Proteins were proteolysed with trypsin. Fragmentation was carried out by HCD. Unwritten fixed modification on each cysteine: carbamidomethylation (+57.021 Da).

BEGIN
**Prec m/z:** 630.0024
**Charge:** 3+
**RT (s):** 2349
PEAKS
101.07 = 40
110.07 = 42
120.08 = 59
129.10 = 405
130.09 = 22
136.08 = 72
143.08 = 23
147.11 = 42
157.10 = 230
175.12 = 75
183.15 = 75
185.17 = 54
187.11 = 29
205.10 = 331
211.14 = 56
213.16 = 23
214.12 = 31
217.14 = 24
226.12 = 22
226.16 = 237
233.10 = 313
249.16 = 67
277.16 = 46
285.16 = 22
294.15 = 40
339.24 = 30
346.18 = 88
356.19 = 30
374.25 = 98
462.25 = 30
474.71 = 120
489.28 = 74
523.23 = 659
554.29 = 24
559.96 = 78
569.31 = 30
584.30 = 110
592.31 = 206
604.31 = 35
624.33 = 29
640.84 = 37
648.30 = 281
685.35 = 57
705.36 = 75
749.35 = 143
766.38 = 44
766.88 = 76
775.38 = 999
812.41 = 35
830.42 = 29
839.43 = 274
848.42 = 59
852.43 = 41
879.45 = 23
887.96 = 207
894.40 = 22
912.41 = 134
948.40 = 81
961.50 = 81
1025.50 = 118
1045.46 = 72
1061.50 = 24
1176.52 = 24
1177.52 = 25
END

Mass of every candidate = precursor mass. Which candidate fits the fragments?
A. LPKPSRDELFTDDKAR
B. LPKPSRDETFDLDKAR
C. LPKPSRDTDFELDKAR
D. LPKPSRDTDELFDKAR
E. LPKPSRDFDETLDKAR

Answer: A

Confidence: very strong
Fragment annotation: 175.12 -> y1, 374.25 -> y3, 489.28 -> y4, 604.31 -> y5, 705.36 -> y6, 852.43 -> y7, 775.38 -> y13++, 839.43 -> y14++, 559.96 -> y14+++, 887.96 -> y15++, 592.31 -> y15+++, 211.14 -> b2, 339.24 -> b3, 462.25 -> b8++, 766.38 -> y13-H2O++, 766.88 -> y13-NH3++, 830.42 -> y14-H2O++, 879.45 -> y15-NH3++, 183.15 -> a2, 624.33 -> precursor-NH3+++, 120.08 -> immonium F